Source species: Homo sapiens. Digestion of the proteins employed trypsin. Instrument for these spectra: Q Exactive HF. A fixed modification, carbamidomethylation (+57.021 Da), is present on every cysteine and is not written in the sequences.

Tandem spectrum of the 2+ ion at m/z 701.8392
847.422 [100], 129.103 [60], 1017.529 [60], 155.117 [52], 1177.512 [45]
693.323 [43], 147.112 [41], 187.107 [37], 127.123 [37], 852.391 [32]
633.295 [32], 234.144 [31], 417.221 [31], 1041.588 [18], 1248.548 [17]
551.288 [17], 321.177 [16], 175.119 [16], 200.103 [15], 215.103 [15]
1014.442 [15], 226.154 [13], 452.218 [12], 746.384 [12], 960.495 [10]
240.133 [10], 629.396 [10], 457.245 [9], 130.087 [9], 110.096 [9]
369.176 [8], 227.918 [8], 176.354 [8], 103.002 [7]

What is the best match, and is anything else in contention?
1. [Delta:H(2)C(2)]-KAYGGAYDVMSSK: fairly high

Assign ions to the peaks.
[(127.123, "a1"), (129.103, "y1-18"), (130.087, "y1-17"), (147.112, "y1"), (155.117, "b1"), (187.107, "int DV-28"), (215.103, "int DV"), (226.154, "b2"), (234.144, "y2"), (321.177, "y3"), (452.218, "y4"), (551.288, "y5"), (693.323, "precursor-17^2+"), (852.391, "b8"), (1014.442, "y10"), (1177.512, "y11"), (1248.548, "y12")]

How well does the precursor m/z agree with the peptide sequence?
Theoretical m/z 701.8372; mass error +2.8 ppm.